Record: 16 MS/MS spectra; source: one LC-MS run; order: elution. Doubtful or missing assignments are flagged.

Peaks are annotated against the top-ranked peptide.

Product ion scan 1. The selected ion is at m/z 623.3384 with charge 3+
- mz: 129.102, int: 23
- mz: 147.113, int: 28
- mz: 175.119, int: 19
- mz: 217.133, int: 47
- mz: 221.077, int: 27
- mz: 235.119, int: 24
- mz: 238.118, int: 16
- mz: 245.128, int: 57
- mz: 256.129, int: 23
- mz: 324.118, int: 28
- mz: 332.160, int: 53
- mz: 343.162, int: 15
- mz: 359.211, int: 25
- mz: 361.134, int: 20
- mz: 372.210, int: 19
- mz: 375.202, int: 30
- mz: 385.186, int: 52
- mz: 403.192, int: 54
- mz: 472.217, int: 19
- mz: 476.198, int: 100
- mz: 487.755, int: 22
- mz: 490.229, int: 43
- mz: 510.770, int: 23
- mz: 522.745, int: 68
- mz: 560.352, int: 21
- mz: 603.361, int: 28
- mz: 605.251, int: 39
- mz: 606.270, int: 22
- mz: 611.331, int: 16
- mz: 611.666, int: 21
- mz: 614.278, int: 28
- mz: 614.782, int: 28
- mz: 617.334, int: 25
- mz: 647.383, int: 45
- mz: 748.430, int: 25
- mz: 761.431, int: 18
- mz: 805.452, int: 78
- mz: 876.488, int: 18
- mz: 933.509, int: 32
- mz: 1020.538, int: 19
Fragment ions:
mz,ion
175.119,y1 +R
560.352,y4 +TVK[+57.0215]
647.383,y5 +S
748.430,y6 +T
805.452,y7 +G
876.488,y8 +A
933.509,y9 +G
1020.538,y10 +S
510.770,y10^2
235.119,b2 +HP
217.133,b4^2 +VV
603.361,b6 +AV
761.431,b8 +TG
372.210,b8-18^2
487.755,b11-18^2
617.334,precursor-18^3
Putative IDs:
#1 HPVVAVTGSSGAGTSTVK[+57.0215]R (fair, 70%)

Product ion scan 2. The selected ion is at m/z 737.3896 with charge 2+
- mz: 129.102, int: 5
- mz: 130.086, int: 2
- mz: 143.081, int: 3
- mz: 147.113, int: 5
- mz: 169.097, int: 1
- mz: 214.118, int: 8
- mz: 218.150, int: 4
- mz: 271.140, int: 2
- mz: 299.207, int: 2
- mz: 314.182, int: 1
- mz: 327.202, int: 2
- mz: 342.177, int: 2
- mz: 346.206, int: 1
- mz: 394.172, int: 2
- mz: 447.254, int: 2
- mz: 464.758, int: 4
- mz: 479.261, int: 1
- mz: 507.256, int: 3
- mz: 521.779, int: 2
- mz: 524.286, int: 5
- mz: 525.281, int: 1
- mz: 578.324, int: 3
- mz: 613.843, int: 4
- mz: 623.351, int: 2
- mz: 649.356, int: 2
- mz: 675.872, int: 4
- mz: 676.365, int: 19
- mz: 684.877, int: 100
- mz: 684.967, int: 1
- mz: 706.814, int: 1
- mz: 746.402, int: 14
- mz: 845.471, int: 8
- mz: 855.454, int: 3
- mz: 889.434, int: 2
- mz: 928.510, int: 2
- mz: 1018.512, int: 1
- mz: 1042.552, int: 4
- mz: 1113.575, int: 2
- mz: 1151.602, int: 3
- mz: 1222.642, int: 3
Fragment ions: none made
Putative IDs: no confident match

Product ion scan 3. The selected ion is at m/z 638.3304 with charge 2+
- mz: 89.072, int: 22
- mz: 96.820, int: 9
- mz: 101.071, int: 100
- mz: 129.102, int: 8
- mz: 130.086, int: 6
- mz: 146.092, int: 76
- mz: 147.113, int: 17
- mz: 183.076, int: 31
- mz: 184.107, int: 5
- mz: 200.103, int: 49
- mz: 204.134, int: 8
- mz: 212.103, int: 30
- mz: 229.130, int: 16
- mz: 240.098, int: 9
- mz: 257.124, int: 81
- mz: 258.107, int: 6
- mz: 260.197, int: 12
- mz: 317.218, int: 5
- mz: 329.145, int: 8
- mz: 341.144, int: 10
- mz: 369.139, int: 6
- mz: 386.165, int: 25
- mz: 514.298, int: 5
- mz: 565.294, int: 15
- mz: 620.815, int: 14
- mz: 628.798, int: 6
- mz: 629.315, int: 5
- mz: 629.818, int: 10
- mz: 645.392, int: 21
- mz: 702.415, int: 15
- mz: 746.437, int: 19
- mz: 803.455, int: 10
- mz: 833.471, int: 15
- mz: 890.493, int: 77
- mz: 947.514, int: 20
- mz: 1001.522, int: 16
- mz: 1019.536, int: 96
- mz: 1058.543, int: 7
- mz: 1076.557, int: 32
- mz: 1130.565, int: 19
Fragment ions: none made
Putative IDs: not identified

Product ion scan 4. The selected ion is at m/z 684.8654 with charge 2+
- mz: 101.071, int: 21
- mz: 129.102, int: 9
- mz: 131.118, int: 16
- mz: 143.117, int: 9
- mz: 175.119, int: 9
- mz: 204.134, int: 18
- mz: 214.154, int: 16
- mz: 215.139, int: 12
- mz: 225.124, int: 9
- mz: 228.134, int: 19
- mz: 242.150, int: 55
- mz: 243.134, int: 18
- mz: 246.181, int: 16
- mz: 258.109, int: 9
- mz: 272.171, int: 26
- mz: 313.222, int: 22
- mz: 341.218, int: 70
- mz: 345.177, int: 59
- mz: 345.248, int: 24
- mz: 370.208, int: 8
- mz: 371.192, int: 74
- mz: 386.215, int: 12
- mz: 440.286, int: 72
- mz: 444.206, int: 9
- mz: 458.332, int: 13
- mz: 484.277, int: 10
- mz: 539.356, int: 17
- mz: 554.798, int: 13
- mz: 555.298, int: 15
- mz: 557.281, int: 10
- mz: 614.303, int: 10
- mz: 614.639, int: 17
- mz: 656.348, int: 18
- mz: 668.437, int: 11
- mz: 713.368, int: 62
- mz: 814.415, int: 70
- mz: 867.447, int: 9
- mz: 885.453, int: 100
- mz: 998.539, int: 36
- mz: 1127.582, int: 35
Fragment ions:
mz,ion
175.119,y1 +R
272.171,y2 +P
386.215,y3 +N
656.348,y6 +GNV
713.368,y7 +G
814.415,y8 +T
885.453,y9 +A
998.539,y10 +I
1127.582,y11 +Q[+0.9840]
242.150,b2 +LQ
371.192,b3 +Q[+0.9840]
484.277,b4 +I
867.447,y9-18
225.124,b2-17
214.154,a2
215.139,Q[+0.9840]I-28 internal
243.134,Q[+0.9840]I internal
258.109,QQ[+0.9840] internal
101.071,imm Q
Putative IDs:
#1 LQQ[+0.9840]IATGGNVNPR (firm, 99%)

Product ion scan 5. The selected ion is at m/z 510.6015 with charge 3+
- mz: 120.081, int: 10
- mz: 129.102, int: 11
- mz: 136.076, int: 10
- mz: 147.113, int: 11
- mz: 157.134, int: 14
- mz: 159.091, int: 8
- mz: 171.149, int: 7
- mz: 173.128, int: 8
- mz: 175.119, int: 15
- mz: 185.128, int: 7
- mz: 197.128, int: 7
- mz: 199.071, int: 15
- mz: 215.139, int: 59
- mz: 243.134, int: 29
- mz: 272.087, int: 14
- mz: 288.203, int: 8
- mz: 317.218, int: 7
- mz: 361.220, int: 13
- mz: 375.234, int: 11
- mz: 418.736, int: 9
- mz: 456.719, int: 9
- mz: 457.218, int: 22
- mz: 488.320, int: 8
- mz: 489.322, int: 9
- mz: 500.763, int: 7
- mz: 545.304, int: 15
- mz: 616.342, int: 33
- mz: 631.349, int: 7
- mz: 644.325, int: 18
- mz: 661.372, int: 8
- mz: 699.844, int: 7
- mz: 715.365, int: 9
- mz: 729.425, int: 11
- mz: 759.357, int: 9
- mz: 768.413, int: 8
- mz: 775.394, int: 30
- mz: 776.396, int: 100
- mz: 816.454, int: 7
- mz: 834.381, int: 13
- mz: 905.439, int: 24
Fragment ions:
mz,ion
175.119,y1 +R
631.349,y5
768.413,y6 +H
644.325,y10^2
699.844,y11-17^2
136.076,imm Y
Putative IDs:
#1 LQYDQLHTVQQR with an M+1 precursor (fair, 75%)

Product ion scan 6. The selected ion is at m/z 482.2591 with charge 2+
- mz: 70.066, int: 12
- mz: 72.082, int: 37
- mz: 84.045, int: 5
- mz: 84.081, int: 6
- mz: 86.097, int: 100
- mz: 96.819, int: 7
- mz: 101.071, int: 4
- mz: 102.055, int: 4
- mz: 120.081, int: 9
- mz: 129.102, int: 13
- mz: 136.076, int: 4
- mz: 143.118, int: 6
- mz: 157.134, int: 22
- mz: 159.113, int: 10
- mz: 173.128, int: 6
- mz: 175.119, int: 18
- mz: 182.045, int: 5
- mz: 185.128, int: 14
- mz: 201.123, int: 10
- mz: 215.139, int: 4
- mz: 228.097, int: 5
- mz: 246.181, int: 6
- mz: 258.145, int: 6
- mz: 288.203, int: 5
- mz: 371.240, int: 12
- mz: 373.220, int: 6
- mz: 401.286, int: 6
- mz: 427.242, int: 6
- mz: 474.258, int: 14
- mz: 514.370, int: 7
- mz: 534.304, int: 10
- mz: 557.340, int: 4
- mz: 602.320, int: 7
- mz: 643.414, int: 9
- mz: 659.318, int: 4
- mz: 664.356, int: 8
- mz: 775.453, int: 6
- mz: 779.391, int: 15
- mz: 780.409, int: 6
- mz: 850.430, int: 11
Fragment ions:
mz,ion
246.181,y2 +VK
779.391,y7
850.430,y8 +A
185.128,b2 +IA
129.102,y1-18
157.134,a2
72.082,imm V
84.081,imm K-17
86.097,imm L/I
120.081,imm F
Putative IDs:
#1 IAN[+0.9840]GVFDVK (fair, 65%)

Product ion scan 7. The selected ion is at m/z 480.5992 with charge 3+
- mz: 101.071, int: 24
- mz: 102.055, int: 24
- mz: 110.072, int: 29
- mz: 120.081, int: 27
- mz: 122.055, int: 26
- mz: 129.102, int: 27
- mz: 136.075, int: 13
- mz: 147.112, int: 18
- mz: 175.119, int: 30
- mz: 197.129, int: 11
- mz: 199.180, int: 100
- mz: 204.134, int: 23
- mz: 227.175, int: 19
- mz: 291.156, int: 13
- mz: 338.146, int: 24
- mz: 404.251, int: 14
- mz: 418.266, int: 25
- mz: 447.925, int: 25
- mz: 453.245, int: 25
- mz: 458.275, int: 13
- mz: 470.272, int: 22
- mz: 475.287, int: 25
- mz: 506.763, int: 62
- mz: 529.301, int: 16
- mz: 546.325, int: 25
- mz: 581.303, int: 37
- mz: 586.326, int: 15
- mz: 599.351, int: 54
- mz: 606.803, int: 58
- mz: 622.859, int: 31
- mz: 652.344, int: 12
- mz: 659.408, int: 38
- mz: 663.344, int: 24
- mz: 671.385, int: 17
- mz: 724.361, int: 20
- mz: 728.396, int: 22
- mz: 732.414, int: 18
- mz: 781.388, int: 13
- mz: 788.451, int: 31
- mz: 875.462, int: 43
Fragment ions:
mz,ion
147.112,y1 +K
418.266,y4 +ASI
546.325,y5 +Q
659.408,y6 +I
788.451,y7 +E
453.245,b4
581.303,b5 +Q
652.344,b6 +A
781.388,b7 +E
129.102,y1-18
529.301,y5-17
101.071,a1
102.055,imm E
Putative IDs:
#1 [+57.0215]-APLNQAEIQASIK (fair, 75%)

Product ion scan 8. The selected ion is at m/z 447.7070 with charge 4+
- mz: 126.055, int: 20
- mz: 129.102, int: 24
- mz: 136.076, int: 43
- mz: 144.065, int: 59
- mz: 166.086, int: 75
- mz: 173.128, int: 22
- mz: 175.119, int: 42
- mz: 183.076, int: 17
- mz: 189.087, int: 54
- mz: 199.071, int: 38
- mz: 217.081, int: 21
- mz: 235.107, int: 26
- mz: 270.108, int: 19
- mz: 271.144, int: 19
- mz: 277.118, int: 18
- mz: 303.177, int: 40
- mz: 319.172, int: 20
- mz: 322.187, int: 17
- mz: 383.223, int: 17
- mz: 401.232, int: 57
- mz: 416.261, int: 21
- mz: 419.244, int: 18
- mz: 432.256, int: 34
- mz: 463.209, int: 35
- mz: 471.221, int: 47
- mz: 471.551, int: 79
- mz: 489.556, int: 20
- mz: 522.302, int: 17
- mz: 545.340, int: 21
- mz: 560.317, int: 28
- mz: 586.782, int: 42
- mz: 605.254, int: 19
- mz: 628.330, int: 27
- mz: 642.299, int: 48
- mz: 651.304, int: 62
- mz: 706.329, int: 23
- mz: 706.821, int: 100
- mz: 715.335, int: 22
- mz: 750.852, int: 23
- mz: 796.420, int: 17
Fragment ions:
mz,ion
175.119,y1 +R
322.187,y2 +F
586.782,y9^2
651.304,y10^2 +E
715.335,y11^2 +Q
750.852,y12^2 +A
217.081,b2 +DT
642.299,y10-18^2
706.329,y11-18^2
706.821,y11-17^2
199.071,b2-18
270.108,b3-18
189.087,a2
Putative IDs:
#1 DTAAQETEHAFAH[+57.0215]FR (speculative, 30%)
#2 DTAAQETEH[+57.0215]AFAHFR (speculative, 30%)
#3 DTAAQETE[+57.0215]HAFAHFR (speculative, 5%)
The site of the modification is ambiguous.

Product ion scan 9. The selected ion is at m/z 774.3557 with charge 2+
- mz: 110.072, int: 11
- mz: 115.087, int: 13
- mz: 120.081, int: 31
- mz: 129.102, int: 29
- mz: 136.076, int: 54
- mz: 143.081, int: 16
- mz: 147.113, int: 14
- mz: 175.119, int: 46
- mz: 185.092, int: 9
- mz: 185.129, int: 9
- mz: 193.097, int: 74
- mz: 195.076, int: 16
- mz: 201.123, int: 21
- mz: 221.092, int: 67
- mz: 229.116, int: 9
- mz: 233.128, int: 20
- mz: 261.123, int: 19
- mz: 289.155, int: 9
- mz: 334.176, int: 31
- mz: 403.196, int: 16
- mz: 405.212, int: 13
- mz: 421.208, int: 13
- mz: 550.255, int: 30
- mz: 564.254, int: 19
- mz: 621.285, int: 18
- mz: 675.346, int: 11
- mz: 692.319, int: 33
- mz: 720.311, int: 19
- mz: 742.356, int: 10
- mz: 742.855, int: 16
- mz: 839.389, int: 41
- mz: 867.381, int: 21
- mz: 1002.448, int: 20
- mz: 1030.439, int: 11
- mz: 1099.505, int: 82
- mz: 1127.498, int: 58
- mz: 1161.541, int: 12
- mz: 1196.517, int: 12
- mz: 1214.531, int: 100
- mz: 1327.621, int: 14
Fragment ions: none made
Putative IDs: no confident match

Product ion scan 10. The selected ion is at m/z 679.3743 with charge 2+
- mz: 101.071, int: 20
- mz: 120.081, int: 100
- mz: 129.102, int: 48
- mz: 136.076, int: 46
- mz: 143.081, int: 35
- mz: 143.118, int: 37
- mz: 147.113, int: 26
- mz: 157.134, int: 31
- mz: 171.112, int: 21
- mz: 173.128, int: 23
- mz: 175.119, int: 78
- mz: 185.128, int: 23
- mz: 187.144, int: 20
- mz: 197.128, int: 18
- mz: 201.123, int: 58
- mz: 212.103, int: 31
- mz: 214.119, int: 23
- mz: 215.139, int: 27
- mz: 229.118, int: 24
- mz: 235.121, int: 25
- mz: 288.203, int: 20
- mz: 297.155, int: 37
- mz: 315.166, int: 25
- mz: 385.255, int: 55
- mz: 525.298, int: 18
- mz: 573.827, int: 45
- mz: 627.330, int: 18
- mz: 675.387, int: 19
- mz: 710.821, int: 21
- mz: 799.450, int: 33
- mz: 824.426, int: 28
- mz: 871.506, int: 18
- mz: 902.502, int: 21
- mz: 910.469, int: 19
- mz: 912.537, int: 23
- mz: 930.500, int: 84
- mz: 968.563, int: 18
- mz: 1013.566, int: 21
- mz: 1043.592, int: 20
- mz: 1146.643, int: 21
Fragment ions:
mz,ion
175.119,y1 +R
288.203,y2 +I
930.500,y9
1043.592,y10 +I
143.081,b2 +AA
214.119,b3 +A
315.166,b4 +T
297.155,b4-18
Putative IDs:
#1 AAATIS[+27.9949]ANASAIIR (speculative, 20%)
#2 AAATISANAS[+27.9949]AIIR (speculative, 15%)
The site of the modification is ambiguous.

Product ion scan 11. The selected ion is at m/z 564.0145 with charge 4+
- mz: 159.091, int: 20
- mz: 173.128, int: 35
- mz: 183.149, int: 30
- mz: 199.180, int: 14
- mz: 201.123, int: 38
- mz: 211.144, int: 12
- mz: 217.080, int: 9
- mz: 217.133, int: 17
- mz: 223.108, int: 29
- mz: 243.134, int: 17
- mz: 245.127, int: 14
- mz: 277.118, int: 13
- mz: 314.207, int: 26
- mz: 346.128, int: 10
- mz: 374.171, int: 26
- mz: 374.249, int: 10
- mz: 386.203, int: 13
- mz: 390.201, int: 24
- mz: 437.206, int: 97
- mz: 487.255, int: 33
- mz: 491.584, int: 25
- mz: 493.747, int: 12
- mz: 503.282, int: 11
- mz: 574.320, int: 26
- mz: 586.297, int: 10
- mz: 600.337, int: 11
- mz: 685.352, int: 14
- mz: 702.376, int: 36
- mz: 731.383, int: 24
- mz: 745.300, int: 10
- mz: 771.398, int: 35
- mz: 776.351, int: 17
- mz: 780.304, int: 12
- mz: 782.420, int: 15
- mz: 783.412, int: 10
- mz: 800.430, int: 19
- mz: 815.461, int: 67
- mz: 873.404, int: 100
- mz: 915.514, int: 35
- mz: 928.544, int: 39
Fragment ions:
mz,ion
374.249,y3 +ARK
776.351,y7
873.404,y8 +P
437.206,y8^2
493.747,y9^2 +I
491.584,y13^3
780.304,b7
586.297,y5-18
374.171,PFE internal
390.201,FEL internal
487.255,PFEL internal
503.282,FELI internal
600.337,PFELI internal
Putative IDs:
#1 FSEESEAPFELIPGDDDARK with an M+1 precursor (good, 90%)

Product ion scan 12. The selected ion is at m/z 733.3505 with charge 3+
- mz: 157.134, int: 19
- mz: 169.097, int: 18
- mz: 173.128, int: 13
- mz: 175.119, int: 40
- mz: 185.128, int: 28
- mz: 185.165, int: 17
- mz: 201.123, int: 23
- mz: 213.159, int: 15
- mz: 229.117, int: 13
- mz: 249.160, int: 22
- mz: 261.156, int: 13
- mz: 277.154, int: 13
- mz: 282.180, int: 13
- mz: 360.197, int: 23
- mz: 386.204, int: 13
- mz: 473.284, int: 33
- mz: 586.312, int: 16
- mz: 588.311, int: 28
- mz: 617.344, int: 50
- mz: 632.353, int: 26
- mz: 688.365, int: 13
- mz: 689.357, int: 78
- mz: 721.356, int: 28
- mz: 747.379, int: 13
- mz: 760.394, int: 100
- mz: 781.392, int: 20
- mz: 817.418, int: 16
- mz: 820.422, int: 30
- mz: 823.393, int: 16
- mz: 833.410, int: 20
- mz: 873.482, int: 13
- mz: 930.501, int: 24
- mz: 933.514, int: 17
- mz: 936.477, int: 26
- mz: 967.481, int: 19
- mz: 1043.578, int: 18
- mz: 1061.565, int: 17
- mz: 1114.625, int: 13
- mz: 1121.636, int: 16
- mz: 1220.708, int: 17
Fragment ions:
mz,ion
175.119,y1 +R
360.197,y3 +GQ
473.284,y4 +L
588.311,y5 +D
689.357,y6 +T
760.394,y7 +A
873.482,y8 +L
185.128,b2 +IA
157.134,a2
Putative IDs:
#1 IAMDLYEASTDNLATDLGQR with an M+1 precursor (fair, 70%)
#2 IAMDLYEASTDN[+0.9840]LATDLGQR (speculative, 20%)
The 1 Da shift has two readings: isotope or deamidation.

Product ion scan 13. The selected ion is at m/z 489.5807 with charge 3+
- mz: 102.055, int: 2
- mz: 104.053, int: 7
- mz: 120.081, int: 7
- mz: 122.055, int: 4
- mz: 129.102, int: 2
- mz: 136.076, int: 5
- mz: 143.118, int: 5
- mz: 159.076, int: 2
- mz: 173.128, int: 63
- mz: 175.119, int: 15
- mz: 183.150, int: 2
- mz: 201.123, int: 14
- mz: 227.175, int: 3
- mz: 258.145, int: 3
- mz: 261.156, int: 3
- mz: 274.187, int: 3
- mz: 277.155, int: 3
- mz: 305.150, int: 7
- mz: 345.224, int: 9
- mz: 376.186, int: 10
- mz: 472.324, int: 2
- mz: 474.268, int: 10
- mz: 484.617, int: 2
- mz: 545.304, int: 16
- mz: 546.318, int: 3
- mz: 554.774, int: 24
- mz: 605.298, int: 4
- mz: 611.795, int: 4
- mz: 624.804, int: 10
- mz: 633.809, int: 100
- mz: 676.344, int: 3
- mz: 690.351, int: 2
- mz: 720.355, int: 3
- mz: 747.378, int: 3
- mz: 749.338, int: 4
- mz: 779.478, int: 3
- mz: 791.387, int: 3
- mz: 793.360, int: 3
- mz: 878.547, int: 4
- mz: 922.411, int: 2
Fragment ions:
mz,ion
175.119,y1 +R
274.187,y2 +V
345.224,y3 +A
474.268,y4 +E
545.304,y5 +A
676.344,y6 +M
747.378,y7 +A
554.774,y10^2 +PLE[+21.9819]
605.298,y11^2 +T
633.809,y12^2 +G
690.351,y13^2 +L
201.123,b2 +SL
258.145,b3 +G
720.355,b7
791.387,b8 +A
624.804,y12-18^2
173.128,a2
159.076,GT internal
102.055,imm E
104.053,imm M
Putative IDs:
#1 SLGTPLEAMAEAVR + a sodium ion in place of a proton (+21.982 Da) (site open) (good, 90%)

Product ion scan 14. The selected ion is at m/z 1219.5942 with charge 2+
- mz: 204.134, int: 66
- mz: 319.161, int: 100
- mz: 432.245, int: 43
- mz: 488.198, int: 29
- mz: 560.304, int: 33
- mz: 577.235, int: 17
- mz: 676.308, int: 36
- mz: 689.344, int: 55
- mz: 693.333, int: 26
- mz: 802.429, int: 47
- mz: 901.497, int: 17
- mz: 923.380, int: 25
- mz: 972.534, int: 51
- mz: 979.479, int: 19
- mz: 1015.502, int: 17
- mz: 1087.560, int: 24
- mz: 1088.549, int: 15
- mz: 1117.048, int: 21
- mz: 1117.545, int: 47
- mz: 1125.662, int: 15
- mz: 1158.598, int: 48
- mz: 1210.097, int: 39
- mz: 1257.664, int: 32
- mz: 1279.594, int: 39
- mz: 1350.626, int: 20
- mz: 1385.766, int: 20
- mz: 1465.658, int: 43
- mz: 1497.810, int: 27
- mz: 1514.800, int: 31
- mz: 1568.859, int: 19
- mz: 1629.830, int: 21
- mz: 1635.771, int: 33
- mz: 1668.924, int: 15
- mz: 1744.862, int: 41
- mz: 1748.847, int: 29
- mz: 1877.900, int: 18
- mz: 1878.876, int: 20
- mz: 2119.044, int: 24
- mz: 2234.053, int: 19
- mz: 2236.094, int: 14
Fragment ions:
mz,ion
204.134,y2 +GK
319.161,y3 +N[+0.9840]
432.245,y4 +L
560.304,y5 +Q
689.344,y6 +E
802.429,y7 +I
901.497,y8 +V
972.534,y9 +A
1087.560,y10 +D
1158.598,y11 +A
1257.664,y12 +V
1385.766,y13 +K
1514.800,y14 +E
1629.830,y15 +D
1744.862,y16 +D
979.479,y18^2 +NV
1088.549,y20^2 +FA
1117.048,y21^2 +G
693.333,b7
923.380,b9 +DD
1279.594,b12 +EKV
1350.626,b13 +A
1465.658,b14 +D
1635.771,b16 +AV
1748.847,b17 +I
1877.900,b18 +E
2119.044,b20 +QL
2234.053,b21 +N[+0.9840]
1117.545,b21^2
577.235,b6-17
676.308,b7-17
1210.097,precursor-18^2
488.198,DDEK internal
Putative IDs:
#1 GFGFANVDDEKVADAVIEQLN[+0.9840]GK with an M+1 precursor (good, 85%)

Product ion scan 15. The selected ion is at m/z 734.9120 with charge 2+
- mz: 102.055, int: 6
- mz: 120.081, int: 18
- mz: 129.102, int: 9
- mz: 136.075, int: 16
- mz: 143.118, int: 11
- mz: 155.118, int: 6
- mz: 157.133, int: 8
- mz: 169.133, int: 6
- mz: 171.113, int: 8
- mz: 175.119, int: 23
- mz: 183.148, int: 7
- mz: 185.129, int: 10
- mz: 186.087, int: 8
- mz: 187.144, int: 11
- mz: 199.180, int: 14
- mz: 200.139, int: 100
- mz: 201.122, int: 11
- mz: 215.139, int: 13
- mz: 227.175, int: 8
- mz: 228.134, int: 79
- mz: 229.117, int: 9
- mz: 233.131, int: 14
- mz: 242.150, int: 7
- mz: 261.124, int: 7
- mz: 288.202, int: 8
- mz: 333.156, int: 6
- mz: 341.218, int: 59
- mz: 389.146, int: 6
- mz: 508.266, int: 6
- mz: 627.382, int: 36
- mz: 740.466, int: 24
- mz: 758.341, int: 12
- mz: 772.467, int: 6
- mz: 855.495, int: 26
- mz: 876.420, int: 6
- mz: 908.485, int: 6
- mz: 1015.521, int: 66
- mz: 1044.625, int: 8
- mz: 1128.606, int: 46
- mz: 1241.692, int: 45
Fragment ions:
mz,ion
175.119,y1 +R
288.202,y2 +L
627.382,y5 +PEI
740.466,y6 +L
855.495,y7 +D
1015.521,y8 +C[+57.0215]
508.266,y8^2
1128.606,y9 +L
1241.692,y10 +L
228.134,b2 +[+57.0215]-GI
341.218,b3 +L
200.139,a2
199.180,IL-28 internal
201.122,DL-28 internal
227.175,IL internal
229.117,DL internal
389.146,LC[+57.0215]D internal
102.055,imm E
Putative IDs:
#1 [+57.0215]-GILLC[+57.0215]DLPEILR (fair, 70%)

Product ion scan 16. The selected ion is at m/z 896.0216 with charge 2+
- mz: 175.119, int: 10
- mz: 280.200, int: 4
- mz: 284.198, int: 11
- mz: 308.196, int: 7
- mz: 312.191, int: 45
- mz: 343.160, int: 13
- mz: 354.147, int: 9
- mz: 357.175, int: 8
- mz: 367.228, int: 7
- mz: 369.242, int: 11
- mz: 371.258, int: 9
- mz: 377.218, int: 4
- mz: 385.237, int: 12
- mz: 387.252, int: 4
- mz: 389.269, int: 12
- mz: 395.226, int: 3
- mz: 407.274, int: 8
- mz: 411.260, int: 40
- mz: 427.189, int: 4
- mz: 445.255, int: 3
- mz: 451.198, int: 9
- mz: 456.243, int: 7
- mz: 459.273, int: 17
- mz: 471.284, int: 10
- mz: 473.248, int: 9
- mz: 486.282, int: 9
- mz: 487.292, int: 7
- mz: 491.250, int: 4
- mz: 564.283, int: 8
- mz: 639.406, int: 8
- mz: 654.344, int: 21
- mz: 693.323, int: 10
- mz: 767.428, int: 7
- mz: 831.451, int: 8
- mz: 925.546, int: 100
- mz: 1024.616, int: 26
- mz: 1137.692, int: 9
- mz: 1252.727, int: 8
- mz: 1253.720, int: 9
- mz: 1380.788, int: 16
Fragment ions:
mz,ion
175.119,y1 +R
487.292,y4 +QIA
925.546,y8
1024.616,y9 +V
1137.692,y10 +L
1252.727,y11 +D
1380.788,y12 +Q
312.191,b3 +[+27.9949]-IGL
411.260,b4 +V
654.344,b6 +QD
767.428,b7 +L
284.198,a3
343.160,VQD internal
357.175,QDL internal
456.243,LVQD internal
1253.720,y11+i
Putative IDs:
#1 [+27.9949]-IGLVQDLVPVLEQIAR (good, 90%)

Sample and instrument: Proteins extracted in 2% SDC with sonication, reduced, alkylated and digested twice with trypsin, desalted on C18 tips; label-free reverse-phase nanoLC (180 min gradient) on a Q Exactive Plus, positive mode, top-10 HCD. Experimental condition: organism: Synechococcus; treatment: uninfected. Proteins were cut into peptides with trypsin. Note that fragmentation was by HCD.